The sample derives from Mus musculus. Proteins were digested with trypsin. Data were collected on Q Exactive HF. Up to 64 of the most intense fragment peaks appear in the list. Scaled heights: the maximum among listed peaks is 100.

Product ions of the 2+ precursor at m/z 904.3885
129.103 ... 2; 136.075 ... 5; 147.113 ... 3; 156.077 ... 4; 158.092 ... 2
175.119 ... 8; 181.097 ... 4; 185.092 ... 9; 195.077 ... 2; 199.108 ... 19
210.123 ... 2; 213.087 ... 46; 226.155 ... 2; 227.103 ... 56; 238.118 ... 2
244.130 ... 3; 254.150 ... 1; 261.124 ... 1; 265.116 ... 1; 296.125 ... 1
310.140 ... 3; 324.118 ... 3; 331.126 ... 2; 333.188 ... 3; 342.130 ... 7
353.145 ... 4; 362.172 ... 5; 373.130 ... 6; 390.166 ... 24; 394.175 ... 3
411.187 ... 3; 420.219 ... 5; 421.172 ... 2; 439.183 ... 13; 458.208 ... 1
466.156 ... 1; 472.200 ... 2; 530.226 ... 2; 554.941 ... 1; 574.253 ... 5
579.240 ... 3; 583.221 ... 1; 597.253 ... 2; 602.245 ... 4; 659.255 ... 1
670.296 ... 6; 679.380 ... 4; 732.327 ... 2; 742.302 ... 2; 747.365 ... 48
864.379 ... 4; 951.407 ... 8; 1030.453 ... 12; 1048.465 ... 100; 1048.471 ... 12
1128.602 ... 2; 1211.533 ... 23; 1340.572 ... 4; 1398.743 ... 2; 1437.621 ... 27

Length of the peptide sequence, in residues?
Length: 17 residues.

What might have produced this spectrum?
{"GTPDPEYPSDSNQSGTR": 0.99}

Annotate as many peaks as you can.
ion	m/z
immonium Y	136.075
y1-17	158.092
y1	175.119
internal TP-18	181.097
internal PS	185.092
internal TP	199.108
internal PD	213.087
internal PE	227.103
b3-18	238.118
internal YP	261.124
internal PDP	310.140
internal DPE-18	324.118
y3	333.188
internal DPE	342.130
b4-18	353.145
internal PEY	390.166
internal TPDP	411.187
y4	420.219
internal PDPE	439.183
internal PEYPS	574.253
b6-18	579.240
b6	597.253
internal PDPEY	602.245
y7-17	732.327
b7-18	742.302
y8	864.379
y9	951.407
y10-18	1030.453
y10	1048.465
y11	1211.533
y12	1340.572
y13	1437.621

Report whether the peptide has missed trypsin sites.
Count: 0.

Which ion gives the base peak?
Identity of m/z 1048.465: y10 - the last 10 residues (PSDSNQSGTR), charge 1+.

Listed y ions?
y1, y3, y4, y8, y9, y10, y11, y12 and y13.

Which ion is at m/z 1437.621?
The peak at m/z 1437.621 is y13: the last 13 residues (PEYPSDSNQSGTR), charge 1+.